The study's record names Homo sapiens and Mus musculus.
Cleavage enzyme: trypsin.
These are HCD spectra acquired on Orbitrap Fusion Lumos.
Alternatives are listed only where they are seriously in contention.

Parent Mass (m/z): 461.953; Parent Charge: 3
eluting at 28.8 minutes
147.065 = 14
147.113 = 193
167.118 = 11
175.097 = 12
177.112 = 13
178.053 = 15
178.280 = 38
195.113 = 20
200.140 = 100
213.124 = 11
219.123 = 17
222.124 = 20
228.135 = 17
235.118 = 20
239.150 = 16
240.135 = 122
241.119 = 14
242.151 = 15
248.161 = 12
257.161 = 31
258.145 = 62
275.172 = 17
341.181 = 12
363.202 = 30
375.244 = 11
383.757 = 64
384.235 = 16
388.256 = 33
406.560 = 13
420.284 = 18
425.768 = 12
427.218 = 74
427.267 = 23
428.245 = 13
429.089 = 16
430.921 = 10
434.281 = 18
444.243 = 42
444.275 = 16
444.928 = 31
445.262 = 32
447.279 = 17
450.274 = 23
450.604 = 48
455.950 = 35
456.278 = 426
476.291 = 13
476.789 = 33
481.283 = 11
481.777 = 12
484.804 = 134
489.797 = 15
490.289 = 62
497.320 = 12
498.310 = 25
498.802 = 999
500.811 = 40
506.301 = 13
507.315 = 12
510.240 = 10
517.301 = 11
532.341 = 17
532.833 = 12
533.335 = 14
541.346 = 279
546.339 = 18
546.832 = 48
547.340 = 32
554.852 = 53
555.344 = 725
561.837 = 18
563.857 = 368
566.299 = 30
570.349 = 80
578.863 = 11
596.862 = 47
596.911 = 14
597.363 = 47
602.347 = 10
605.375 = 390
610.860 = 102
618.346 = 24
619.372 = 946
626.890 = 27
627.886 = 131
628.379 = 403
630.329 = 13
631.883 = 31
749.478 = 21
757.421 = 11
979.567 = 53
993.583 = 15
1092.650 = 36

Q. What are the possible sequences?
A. NIRLLRTELQK (0.99)

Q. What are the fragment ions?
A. 147.113 is y_1; 200.140 is a_2; 228.135 is b_2; 242.151 is int(LQ); 257.161 is y_2-H2O; 258.145 is y_2-NH3; 275.172 is y_2; 375.244 is b_6-NH3++; 383.757 is b_6++; 384.235 is b_3; 388.256 is y_3; 425.768 is b_7-NH3++; 434.281 is b_7++; 455.950 is p-H2O+++; 456.278 is p-NH3+++; 489.797 is b_8-H2O++; 490.289 is b_8-NH3++; 497.320 is b_4; 498.802 is b_8++; 500.811 is y_8++; 517.301 is y_4; 546.339 is b_9-H2O++; 546.832 is b_9-NH3++; 555.344 is b_9++; 570.349 is y_9-NH3++; 578.863 is y_9++; 610.860 is b_10-NH3++; 618.346 is y_5; 619.372 is b_10++; 626.890 is y_10-NH3++; 749.478 is b_6-NH3; 757.421 is y_6-NH3; 979.567 is b_8-NH3; 1092.650 is b_9-NH3